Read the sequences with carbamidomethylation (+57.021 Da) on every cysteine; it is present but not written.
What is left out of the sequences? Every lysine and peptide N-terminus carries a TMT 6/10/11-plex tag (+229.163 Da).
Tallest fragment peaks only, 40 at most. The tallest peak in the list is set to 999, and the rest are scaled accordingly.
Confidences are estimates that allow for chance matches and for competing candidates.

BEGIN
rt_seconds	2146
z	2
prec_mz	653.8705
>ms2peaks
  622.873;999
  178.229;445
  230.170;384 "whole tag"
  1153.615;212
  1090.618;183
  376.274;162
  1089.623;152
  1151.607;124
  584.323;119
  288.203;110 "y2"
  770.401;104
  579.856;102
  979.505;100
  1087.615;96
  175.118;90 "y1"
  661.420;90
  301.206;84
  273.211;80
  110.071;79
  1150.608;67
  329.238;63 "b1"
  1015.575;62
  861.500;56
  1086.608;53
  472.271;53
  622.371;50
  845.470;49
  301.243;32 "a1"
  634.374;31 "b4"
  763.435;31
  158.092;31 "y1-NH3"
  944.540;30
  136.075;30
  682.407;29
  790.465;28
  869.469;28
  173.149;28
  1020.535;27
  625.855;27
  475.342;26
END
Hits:
1) VAFSQQELR: 0.90
Modified residues: only the fixed ones
Chemical formula: C55[13C]4H96N15[15N]O17
Calculated mass: 1305.7244 Da
Explained intensity: 16%
Bonds covered: 4 of 8
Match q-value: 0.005
Protein: L-methionine (R)-S-oxide reductase (Msrb3, A0ABK0LXA1)
Position in protein: 121-129
Organism: Rattus norvegicus
Order taken from the database: A2-S4, Q5-E7

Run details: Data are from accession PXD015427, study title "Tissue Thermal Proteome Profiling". organism=Rattus norvegicus. The protease used was trypsin. Data were collected with HCD fragmentation on Q Exactive.